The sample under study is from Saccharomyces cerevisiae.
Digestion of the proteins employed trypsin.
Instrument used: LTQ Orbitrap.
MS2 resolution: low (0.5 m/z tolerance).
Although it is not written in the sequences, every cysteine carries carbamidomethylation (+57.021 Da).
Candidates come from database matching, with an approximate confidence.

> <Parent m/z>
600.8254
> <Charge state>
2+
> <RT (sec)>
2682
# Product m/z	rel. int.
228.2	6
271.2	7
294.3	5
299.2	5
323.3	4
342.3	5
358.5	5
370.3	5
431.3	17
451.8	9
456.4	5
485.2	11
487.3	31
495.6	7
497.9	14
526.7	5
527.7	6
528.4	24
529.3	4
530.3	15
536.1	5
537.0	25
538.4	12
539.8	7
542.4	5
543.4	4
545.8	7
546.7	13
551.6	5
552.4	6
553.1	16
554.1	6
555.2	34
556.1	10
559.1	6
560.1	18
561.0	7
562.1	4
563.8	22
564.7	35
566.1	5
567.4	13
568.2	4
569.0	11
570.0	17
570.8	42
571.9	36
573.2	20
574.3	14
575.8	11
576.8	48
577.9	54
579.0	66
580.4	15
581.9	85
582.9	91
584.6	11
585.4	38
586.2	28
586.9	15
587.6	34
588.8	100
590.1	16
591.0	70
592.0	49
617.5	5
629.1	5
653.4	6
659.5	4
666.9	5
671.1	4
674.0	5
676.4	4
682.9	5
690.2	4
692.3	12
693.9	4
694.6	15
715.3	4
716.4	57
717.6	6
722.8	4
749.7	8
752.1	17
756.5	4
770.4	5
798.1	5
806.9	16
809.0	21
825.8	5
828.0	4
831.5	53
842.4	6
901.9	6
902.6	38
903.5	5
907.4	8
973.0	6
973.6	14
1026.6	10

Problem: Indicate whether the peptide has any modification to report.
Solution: Yes, namely a heavy SILAC label on R12.

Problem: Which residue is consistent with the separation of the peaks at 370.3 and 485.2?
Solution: A difference of 114.9 is observed; it matches aspartate (D), residue mass 115.0.

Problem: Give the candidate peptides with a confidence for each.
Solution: GAVAADGEVHLR[+6.0201]
Probability correct: 99%

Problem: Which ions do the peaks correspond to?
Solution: 228.2 -> b3; 271.2 -> a4; 294.3 -> y2; 299.2 -> b4; 342.3 -> a5; 370.3 -> b5; 431.3 -> y3; 451.8 -> y8 2+; 485.2 -> b6; 487.3 -> y9 2+; 530.3 -> y4; 537.0 -> y10 2+; 542.4 -> b7; 653.4 -> b8-H2O; 659.5 -> y5; 716.4 -> y6; 717.6 -> y6 isotope; 770.4 -> b9; 831.5 -> y7; 902.6 -> y8; 903.5 -> y8 isotope; 907.4 -> b10; 973.6 -> y9

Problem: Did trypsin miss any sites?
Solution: No missed cleavages.

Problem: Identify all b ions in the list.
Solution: b3, b4, b5, b6, b7, b9 and b10.

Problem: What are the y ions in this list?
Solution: y2, y3, y4, y5, y6, y7, y8, y9 and y10.